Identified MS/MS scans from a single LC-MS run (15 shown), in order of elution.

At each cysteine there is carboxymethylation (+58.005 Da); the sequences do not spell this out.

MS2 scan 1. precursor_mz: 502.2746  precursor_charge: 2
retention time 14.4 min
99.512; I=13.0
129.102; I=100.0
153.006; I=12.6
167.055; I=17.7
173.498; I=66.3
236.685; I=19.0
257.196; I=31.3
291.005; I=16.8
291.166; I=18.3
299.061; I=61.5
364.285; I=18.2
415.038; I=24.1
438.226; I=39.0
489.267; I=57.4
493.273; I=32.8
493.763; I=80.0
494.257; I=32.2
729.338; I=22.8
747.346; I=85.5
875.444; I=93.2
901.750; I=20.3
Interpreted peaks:
ion	m/z
y3 +SGK	291.166
y5 +PT	489.267
y7 +EE	747.346
y8 +K	875.444
y8(2+)	438.226
b2 +KK	257.196
y1-H2O	129.102
y7-H2O	729.338
precursor-H2O(2+)	493.273
precursor-NH3(2+)	493.763
Interpretation: KKEEPTSGK
ID confidence: confident
Molecular formula: C42H74N12O16
Calculated mass: 1002.5346 Da
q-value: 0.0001
Observed mass: 1002.535 Da

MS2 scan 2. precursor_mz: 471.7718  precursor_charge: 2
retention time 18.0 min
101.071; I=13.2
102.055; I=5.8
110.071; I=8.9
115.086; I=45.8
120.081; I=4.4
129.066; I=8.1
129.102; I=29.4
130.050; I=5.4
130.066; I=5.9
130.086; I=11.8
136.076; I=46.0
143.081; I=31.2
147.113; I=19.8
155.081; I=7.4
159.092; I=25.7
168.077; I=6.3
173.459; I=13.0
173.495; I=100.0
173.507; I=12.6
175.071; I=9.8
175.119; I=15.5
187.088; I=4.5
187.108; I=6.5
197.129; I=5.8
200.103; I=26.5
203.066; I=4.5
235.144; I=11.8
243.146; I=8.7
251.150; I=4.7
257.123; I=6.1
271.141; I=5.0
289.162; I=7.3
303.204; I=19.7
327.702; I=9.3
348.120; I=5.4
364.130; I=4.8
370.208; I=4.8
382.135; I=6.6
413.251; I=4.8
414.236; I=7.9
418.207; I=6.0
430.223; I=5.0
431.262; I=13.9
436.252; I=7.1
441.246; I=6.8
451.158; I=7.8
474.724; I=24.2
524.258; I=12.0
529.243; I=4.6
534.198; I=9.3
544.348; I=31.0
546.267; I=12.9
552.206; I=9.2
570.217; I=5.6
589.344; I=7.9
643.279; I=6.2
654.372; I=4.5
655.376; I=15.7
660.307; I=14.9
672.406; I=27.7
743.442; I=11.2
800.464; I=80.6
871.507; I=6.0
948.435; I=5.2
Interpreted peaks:
ion	m/z
y1 +K	147.113
y3 +GV	303.204
y4 +Q	431.262
y5 +I	544.348
y6 +Q	672.406
y7 +A	743.442
y8 +G	800.464
y9 +A	871.507
y9(2+)	436.252
b2 +AA	143.081
b3 +G	200.103
b4 +A	271.141
y1-H2O	129.102
y1-NH3	130.086
y4-H2O	413.251
y4-NH3	414.236
y6-NH3	655.376
a2	115.086
a4	243.146
int GAQ	257.123
int QIQ	370.208
int AQIQ	441.246
imm Q	101.071
Interpretation: AAGAQIQGVK
ID confidence: confident
Molecular formula: C40H71N13O13
Calculated mass: 941.5294 Da
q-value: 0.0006
Observed mass: 941.529 Da

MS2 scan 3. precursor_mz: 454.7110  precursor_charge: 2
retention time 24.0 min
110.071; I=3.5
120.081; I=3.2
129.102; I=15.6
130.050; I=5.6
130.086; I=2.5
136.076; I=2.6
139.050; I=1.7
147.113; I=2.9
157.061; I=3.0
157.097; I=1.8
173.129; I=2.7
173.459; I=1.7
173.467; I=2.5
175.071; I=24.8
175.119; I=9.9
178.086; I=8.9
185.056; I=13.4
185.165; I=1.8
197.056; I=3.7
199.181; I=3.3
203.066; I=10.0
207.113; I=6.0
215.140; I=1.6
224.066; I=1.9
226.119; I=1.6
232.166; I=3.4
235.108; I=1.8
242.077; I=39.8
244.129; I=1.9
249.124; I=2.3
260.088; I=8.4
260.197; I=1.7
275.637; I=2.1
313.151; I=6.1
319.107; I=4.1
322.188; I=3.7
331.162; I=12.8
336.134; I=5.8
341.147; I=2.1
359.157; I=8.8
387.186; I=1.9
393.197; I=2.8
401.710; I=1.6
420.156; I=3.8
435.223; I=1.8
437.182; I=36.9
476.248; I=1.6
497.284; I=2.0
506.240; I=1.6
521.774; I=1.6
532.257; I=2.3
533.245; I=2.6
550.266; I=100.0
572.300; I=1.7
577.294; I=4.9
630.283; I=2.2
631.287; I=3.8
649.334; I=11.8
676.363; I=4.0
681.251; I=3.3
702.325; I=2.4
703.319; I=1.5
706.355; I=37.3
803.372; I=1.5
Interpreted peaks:
ion	m/z
y1 +R	175.119
y2 +C	336.134
y3 +T	437.182
y4 +I	550.266
y4(2+)	275.637
y5 +V	649.334
y6 +G	706.355
b2 +DS	203.066
b3 +G	260.088
b4 +V	359.157
y2-NH3	319.107
y3-NH3	420.156
y4-H2O	532.257
y4-NH3	533.245
b2-H2O	185.056
b3-H2O	242.077
b4-H2O	341.147
a2	175.071
a4	331.162
int GV-CO	129.102
int GV	157.097
int IT	215.140
int SGV-H2O	226.119
int SGV	244.129
Interpretation: DSGVITCR
ID confidence: confident
Molecular formula: C35H61N11O15S
Calculated mass: 907.4069 Da
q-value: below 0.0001
Observed mass: 907.407 Da

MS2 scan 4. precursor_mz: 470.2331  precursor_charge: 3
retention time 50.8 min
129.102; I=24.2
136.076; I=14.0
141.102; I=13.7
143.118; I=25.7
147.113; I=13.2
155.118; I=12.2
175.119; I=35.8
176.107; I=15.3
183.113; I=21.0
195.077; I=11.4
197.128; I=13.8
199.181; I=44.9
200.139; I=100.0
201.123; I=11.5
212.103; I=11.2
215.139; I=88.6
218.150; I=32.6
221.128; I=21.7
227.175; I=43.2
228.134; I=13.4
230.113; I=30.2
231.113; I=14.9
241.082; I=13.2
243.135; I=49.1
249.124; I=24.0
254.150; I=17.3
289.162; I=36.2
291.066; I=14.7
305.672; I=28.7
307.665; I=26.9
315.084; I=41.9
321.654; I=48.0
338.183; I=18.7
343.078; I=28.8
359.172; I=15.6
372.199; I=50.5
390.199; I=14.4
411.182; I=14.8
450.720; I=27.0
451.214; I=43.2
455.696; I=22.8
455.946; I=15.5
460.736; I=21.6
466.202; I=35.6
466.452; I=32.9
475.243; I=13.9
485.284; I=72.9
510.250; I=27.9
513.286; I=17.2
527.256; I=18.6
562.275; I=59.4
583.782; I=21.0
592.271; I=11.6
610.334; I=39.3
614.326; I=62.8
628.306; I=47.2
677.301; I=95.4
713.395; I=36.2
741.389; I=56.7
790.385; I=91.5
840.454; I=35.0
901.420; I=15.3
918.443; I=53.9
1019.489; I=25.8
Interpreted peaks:
ion	m/z
y1 +R	175.119
y2 +Y	338.183
y3 +H	475.243
y4 +S	562.275
y5 +D	677.301
y6 +I	790.385
y7 +Q	918.443
y8 +T	1019.489
y8(2+)	510.250
y9(2+) +F	583.782
b2 +LE	243.135
b3 +F	390.199
y7-NH3	901.420
y7-H2O(2+)	450.720
y7-NH3(2+)	451.214
b9-H2O(2+)	527.256
a2	215.139
imm Y	136.076
Interpretation: LEFTQIDSHYR
ID confidence: confident
Molecular formula: C63H93N17O20
Calculated mass: 1407.6783 Da
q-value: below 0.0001
Observed mass: 1407.677 Da

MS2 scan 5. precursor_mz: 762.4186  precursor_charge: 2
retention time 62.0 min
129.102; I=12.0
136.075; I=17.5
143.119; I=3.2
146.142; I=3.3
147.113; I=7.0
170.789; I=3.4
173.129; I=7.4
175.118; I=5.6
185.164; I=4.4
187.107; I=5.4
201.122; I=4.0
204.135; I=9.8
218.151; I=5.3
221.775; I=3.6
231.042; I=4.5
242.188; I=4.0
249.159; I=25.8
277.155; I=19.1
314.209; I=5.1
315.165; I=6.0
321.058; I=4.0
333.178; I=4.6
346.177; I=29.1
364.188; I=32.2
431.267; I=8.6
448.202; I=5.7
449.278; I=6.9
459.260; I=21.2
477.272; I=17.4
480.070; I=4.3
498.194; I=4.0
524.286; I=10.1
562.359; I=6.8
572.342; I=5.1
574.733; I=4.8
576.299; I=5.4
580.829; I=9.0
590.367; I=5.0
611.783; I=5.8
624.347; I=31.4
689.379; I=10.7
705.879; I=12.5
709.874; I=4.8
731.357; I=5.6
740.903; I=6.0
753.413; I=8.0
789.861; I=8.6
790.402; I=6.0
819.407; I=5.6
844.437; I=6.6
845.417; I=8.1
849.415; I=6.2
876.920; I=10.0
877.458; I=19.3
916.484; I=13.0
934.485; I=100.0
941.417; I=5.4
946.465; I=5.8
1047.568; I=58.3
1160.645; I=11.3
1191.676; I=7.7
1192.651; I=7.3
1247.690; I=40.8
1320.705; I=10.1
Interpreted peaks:
ion	m/z
y1 +K	147.113
y2 +G	204.135
y3 +E	333.178
y4 +D	448.202
y5 +K	576.299
y6 +L	689.379
y8 +ST	877.458
y9 +G	934.485
y10 +L	1047.568
y10(2+)	524.286
y11 +I	1160.645
y11(2+)	580.829
y12 +S	1247.690
y12(2+)	624.347
y13(2+) +Y	705.879
b2 +LY	277.155
b3 +S	364.188
b4 +I	477.272
b11	1191.676
b12 +E	1320.705
y1-H2O	129.102
y2-NH3	187.107
y3-H2O	315.165
y9-H2O	916.484
b3-H2O	346.177
b4-H2O	459.260
b5-H2O	572.342
a2	249.159
a4	449.278
precursor-H2O(2+)	753.413
int SI-CO	173.129
int SI	201.122
int LK	242.188
int SIL	314.209
imm Y	136.075
Interpretation: LYSILGSTLKDEGK
ID confidence: confident
Molecular formula: C68H114N16O23
Calculated mass: 1522.8243 Da
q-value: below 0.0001
Observed mass: 1522.823 Da

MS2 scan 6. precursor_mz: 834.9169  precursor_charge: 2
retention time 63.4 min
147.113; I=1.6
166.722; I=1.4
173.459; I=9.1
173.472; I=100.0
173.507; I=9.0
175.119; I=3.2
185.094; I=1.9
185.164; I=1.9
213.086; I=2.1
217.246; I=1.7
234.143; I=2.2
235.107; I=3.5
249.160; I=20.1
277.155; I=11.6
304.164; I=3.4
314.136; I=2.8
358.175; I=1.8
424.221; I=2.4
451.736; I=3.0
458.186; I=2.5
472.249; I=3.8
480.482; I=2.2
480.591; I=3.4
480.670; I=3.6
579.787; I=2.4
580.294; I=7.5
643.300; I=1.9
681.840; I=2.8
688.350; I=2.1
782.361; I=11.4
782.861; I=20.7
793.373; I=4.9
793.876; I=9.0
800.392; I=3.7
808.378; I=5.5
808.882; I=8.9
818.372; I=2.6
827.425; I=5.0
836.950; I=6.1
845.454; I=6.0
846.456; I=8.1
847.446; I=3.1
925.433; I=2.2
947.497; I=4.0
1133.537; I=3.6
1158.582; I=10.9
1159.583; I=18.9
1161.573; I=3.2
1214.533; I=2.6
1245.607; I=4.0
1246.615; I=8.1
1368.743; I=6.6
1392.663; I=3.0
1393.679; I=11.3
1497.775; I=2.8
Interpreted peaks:
ion	m/z
y1 +K	147.113
y2 +S	234.143
y4 +TH	472.249
y7 +PYI	845.454
y10 +PDT	1158.582
y10(2+)	579.787
y11 +S	1245.607
y12 +F	1392.663
b2 +YI	277.155
b3 +F	424.221
y7-H2O	827.425
a2	249.160
Interpretation: YIFSPDTPYITHSK
ID confidence: confident
Molecular formula: C79H113N17O23
Calculated mass: 1667.8195 Da
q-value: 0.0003
Observed mass: 1667.819 Da

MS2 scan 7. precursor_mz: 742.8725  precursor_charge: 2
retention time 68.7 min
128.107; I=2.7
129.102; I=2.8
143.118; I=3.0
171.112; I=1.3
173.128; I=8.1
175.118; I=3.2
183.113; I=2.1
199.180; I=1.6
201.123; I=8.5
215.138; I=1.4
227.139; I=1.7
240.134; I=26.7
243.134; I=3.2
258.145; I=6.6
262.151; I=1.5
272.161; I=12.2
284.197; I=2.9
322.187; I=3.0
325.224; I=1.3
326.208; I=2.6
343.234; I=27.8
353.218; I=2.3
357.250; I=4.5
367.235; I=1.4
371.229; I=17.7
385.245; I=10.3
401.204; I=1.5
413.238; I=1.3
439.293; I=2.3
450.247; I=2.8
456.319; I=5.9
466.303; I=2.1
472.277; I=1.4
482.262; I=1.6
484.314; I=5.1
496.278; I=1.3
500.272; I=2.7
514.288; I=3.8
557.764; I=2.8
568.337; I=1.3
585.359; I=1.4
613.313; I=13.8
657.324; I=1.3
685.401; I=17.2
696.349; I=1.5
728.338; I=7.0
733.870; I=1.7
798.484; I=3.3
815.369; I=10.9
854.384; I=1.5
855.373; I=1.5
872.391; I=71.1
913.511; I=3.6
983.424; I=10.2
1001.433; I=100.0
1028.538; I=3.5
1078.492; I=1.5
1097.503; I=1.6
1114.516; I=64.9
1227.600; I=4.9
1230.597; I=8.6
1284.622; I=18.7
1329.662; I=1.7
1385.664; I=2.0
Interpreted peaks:
ion	m/z
y1 +R	175.118
y2 +F	322.187
y3 +Q	450.247
y4 +Y	613.313
y5 +D	728.338
y6 +S	815.369
y7 +G	872.391
y8 +E	1001.433
y9 +I	1114.516
y9(2+)	557.764
y10 +L	1227.600
y11 +G	1284.622
y12 +T	1385.664
b2 +VT	201.123
b3 +G	258.145
b4 +L	371.229
b5 +I	484.314
y7-H2O	854.384
y8-H2O	983.424
b2-H2O	183.113
b3-H2O	240.134
b4-H2O	353.218
b5-H2O	466.303
a2	173.128
a4	343.234
a5	456.319
precursor-H2O(2+)	733.870
int GL-CO	143.118
int GL	171.112
int IE-CO	215.138
int IE	243.134
int TGL	272.161
int GLI	284.197
int TGLI	385.245
int GLIE	413.238
Interpretation: VTGLIEGSDYQFR
ID confidence: confident
Molecular formula: C66H101N17O22
Calculated mass: 1483.7307 Da
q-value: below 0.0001
Observed mass: 1483.730 Da

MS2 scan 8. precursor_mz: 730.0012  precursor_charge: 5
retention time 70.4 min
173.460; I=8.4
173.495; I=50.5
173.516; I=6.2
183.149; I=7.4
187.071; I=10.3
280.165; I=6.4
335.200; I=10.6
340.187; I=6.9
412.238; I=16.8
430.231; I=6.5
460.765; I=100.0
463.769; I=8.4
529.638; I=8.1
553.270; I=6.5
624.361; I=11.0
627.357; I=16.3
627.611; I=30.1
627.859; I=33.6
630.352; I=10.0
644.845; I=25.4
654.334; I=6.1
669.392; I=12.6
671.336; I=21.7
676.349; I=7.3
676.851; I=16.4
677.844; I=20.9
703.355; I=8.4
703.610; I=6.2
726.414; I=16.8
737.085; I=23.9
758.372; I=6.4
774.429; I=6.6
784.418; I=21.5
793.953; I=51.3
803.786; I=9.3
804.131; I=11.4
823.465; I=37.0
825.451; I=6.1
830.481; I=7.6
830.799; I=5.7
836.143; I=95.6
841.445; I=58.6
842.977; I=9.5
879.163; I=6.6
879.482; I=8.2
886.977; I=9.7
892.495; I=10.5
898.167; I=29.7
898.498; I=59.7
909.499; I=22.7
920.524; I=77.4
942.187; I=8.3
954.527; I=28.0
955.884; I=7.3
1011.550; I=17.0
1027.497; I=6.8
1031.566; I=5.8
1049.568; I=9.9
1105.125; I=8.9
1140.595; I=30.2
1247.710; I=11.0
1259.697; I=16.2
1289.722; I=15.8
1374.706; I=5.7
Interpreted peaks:
ion	m/z
y6	669.392
y6(2+)	335.200
y7 +G	726.414
y8 +P	823.465
y8(2+)	412.238
y9 +P	920.524
y9(2+)	460.765
y10 +E	1049.568
y12 +PI	1259.697
y12(2+)	630.352
y13 +D	1374.706
y21(2+)	1105.125
y21(3+)	737.085
y23(3+) +SL	803.786
y24(3+) +P	836.143
y25(3+) +E	879.163
y26(3+) +G	898.167
b6	671.336
b7 +I	784.418
b8 +G	841.445
b9 +I	954.527
b10 +G	1011.550
b11 +E	1140.595
b26(3+)	909.499
y10-H2O	1031.566
b13-NH3(2+)	654.334
int GE	187.071
int PIE	340.187
y26(3+) 13C	898.498
Interpretation: VKAENEIGIGEPSLPSRPVVAKDPIEPPGPPTNLK
ID confidence: probable
Molecular formula: C163H269N43O51
Calculated mass: 3644.9778 Da
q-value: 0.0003
Observed mass: 3644.970 Da

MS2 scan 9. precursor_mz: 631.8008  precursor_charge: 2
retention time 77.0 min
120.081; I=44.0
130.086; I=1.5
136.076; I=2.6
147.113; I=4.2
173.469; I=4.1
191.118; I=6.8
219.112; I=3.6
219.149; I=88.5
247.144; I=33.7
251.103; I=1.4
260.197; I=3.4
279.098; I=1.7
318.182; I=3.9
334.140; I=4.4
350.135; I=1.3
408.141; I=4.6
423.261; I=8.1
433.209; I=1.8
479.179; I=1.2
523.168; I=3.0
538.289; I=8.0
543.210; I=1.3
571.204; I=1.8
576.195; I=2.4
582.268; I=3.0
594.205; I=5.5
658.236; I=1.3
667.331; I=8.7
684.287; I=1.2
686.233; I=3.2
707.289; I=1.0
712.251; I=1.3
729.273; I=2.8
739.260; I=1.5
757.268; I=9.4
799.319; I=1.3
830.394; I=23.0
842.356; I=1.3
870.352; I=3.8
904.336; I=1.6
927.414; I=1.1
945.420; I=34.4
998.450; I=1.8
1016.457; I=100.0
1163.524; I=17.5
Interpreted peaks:
ion	m/z
y1 +K	147.113
y2 +I	260.197
y3 +Y	423.261
y4 +D	538.289
y5 +E	667.331
y6 +Y	830.394
y7 +D	945.420
y8 +A	1016.457
y9 +F	1163.524
y9(2+)	582.268
b2 +VF	247.144
b3 +A	318.182
b4 +D	433.209
y1-NH3	130.086
y7-H2O	927.414
y8-H2O	998.450
a2	219.149
int FA-CO	191.118
int FA	219.112
int DY-CO	251.103
int DY	279.098
int FAD	334.140
int ADY	350.135
int DYE	408.141
int ADYE	479.179
int DYED	523.168
int YEDY	571.204
imm F	120.081
imm Y	136.076
Interpretation: VFADYEDYIK
ID confidence: confident
Molecular formula: C60H83N11O19
Calculated mass: 1261.5867 Da
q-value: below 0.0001
Observed mass: 1261.587 Da

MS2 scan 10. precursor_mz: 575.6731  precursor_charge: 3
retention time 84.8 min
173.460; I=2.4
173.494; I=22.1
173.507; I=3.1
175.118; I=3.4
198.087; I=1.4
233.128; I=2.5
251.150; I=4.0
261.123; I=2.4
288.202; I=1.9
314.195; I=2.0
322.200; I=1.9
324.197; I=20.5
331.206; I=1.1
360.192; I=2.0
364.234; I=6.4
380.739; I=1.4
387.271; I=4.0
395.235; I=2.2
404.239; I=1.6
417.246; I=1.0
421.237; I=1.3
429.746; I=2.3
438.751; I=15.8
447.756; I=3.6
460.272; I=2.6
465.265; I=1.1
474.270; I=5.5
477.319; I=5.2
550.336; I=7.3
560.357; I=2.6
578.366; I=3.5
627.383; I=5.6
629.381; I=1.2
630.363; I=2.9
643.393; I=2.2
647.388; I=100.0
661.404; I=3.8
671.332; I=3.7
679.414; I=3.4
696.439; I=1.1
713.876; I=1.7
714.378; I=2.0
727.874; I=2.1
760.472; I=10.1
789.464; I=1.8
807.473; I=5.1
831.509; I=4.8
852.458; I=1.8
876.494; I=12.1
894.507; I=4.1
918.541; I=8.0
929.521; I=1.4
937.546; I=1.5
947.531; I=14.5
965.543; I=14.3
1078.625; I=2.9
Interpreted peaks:
ion	m/z
y1 +R	175.118
y2 +L	288.202
y3 +V	387.271
y4 +Y	550.336
y5 +P	647.388
y5(2+)	324.197
y6 +I	760.472
y6(2+)	380.739
y7 +A	831.509
y8 +S	918.541
b2 +IH	251.150
b3 +L	364.234
b4 +I	477.319
b5 +T	578.366
b6 +T	679.414
b7 +Q	807.473
b7(2+)	404.239
b8 +S	894.507
b8(2+)	447.756
b9 +A	965.543
b10 +I	1078.625
y5-NH3	630.363
b5-H2O	560.357
b6-H2O	661.404
b6-H2O(2+)	331.206
b7-H2O	789.464
b7-H2O(2+)	395.235
b8-H2O	876.494
b8-H2O(2+)	438.751
b9-H2O	947.531
b9-H2O(2+)	474.270
a9	937.546
int PY-CO	233.128
int PY	261.123
int PYV	360.192
Interpretation: IHLITTQSAIPYVLR
ID confidence: confident
Molecular formula: C80H133N21O21
Calculated mass: 1723.9985 Da
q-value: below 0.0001
Observed mass: 1723.997 Da

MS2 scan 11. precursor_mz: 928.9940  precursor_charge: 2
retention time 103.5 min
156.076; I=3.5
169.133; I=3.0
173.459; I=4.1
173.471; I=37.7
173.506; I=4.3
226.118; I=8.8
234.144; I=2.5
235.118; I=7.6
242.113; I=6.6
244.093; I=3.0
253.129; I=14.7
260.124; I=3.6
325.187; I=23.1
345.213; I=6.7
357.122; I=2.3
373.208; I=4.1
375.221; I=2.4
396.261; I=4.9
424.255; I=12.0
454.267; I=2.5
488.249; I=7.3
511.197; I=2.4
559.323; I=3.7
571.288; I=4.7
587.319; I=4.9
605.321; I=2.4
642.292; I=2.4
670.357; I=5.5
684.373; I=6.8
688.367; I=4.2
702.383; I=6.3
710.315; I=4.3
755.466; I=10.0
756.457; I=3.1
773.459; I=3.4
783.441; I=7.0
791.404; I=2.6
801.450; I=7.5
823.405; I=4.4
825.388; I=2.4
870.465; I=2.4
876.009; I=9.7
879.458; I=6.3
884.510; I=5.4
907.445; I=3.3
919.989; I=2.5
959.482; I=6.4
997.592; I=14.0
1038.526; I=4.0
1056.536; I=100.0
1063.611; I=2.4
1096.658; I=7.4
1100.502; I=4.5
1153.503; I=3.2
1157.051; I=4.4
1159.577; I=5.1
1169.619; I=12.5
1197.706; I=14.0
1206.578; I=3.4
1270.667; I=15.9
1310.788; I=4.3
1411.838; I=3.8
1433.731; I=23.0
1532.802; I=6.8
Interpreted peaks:
ion	m/z
y2 +SK	234.144
y8	959.482
y9 +P	1056.536
y10 +L	1169.619
y11 +T	1270.667
y12 +Y	1433.731
y13 +V	1532.802
y15(2+) +PQ	879.458
b3 +VPQ	325.187
b4 +V	424.255
b5 +Y	587.319
b6 +T	688.367
b7 +L	801.450
y9-H2O	1038.526
b6-H2O	670.357
b7-H2O	783.441
a2	169.133
a4	396.261
a5	559.323
a7	773.459
precursor-H2O(2+)	919.989
int PQ	226.118
int PQVY	488.249
int PQVYTL	702.383
int PPAWEE	710.315
Interpretation: VPQVYTLPPAWEELSK
ID confidence: confident
Molecular formula: C88H133N19O25
Calculated mass: 1855.9720 Da
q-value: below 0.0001
Observed mass: 1855.973 Da

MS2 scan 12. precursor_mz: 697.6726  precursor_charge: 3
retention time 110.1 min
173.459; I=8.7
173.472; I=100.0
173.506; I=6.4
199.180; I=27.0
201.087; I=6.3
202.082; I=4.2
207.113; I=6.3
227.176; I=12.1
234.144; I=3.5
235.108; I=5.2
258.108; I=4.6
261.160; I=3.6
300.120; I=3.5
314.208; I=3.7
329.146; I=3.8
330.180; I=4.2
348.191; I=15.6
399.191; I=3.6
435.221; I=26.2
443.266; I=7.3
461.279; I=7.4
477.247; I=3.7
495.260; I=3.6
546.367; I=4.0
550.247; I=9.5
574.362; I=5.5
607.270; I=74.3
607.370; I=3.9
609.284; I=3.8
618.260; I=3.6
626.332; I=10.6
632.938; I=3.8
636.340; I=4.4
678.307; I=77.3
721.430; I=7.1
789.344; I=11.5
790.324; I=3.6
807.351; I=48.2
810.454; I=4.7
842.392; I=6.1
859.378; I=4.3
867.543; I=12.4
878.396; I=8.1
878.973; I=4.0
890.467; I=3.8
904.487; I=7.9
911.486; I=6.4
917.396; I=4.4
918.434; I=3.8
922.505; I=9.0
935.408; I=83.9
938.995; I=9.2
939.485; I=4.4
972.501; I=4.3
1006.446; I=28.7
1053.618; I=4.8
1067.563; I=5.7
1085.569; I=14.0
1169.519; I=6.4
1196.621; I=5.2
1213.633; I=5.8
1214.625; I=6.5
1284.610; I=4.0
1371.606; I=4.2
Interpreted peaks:
ion	m/z
y2 +SK	234.144
y4 +GG	348.191
y5 +S	435.221
y6 +D	550.247
y7 +G	607.270
y8 +A	678.307
y9 +E	807.351
y11 +GA	935.408
y12 +A	1006.446
y13 +Y	1169.519
b2 +LL	227.176
b3 +S	314.208
b4 +F	461.279
b5 +L	574.362
b6 +F	721.430
b8 +SN	922.505
b9 +Y	1085.569
b11 +AG	1213.633
y4-H2O	330.180
y9-H2O	789.344
y9-NH3	790.324
y11-H2O	917.396
b4-H2O	443.266
b8-H2O	904.487
b9-H2O	1067.563
a2	199.180
a5	546.367
int AE	201.087
int SN	202.082
int SF-CO	207.113
int SF	235.108
int GAE	258.108
int FL	261.160
int AGAE	329.146
int SFLF	495.260
Interpretation: LLSFLFSNYAGAEAGDSGGSK
ID confidence: confident
Molecular formula: C93H139N23O32
Calculated mass: 2089.9956 Da
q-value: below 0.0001
Observed mass: 2089.996 Da

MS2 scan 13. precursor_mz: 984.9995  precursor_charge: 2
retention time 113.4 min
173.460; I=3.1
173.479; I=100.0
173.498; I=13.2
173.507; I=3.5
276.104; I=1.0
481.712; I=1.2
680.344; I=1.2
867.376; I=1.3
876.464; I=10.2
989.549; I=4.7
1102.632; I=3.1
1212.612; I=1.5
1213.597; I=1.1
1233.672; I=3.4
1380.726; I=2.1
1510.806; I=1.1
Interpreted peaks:
ion	m/z
y6	680.344
y8 +PV	876.464
y9 +L	989.549
y10 +I	1102.632
y11 +M	1233.672
y12 +F	1380.726
b7	867.376
Interpretation: LAM(+15.99)QEFMILPVGAETFR
ID confidence: probable
Molecular formula: C89H141N21O25S2
Calculated mass: 1967.9849 Da
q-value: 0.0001
Observed mass: 1967.984 Da

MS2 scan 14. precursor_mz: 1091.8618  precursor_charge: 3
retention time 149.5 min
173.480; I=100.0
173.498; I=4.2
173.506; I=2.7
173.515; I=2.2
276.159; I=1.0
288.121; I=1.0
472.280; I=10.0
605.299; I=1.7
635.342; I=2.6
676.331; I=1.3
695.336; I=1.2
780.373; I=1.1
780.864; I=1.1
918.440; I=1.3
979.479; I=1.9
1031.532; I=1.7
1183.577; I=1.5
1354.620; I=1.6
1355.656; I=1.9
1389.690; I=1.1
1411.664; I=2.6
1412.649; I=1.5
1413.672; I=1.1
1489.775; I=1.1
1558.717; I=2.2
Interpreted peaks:
ion	m/z
y2 +EK	276.159
y4 +PV	472.280
y5 +Y	635.342
y8 +NTE	979.479
y10 +GF	1183.577
y12 +GN	1354.620
y13 +G	1411.664
y14 +F	1558.717
b6	605.299
b7 +A	676.331
b9 +NQ	918.440
b10 +L	1031.532
b14	1389.690
int ATD	288.121
Interpretation: AYAADIANQLATDAVQVFGGNGFNTEYPVEK
ID confidence: probable
Molecular formula: C146H217N37O49
Calculated mass: 3272.5626 Da
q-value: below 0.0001
Observed mass: 3272.564 Da

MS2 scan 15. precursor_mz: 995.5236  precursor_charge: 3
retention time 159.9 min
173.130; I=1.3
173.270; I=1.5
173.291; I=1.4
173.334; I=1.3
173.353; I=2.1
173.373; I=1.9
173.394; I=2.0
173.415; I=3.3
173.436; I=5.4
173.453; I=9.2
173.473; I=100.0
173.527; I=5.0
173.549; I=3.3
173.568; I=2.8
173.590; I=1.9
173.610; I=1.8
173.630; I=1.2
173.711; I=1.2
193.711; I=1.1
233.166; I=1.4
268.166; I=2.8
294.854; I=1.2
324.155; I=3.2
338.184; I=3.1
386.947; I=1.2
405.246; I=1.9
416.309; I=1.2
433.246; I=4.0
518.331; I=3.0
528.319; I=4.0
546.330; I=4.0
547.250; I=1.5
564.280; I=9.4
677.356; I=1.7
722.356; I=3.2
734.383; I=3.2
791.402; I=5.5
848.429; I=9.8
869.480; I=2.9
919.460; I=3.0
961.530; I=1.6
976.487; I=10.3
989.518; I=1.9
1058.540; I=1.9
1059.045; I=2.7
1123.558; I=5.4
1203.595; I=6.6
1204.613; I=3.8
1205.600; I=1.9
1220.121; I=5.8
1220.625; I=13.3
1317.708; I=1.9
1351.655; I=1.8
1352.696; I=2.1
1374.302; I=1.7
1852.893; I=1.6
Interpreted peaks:
ion	m/z
y2 +YR	338.184
y4 +PE	564.280
y5 +L	677.356
y6 +G	734.383
y7 +G	791.402
y8 +G	848.429
y9 +A	919.460
y10 +G	976.487
y11 +F	1123.558
y13 +DL	1351.655
y21(2+)	1058.540
y24(2+) +PPE	1220.121
b4	433.246
b5 +L	546.330
b8 +PPE	869.480
y4-NH3	547.250
b3-H2O	268.166
b5-H2O	528.319
a5	518.331
precursor-H2O(3+)	989.518
int PPE	324.155
y21(2+) 13C	1059.045
y24(2+) 13C	1220.625
Interpretation: ATLFLPPEPGPFPGIVDLFGAGGGLPEYR
ID confidence: probable
Molecular formula: C143H210N32O38
Calculated mass: 2983.5484 Da
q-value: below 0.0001
Observed mass: 2983.549 Da

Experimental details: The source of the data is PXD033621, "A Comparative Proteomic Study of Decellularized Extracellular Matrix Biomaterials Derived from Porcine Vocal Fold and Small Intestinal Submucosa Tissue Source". The origin of the sample is Sus scrofa. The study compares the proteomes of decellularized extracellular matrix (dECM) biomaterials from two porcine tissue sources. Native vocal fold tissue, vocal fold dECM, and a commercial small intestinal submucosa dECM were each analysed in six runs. Sample details: material: vocal fold; treatment: native (not decellularized). The peptides result from digestion with trypsin. Instrument = Orbitrap Fusion.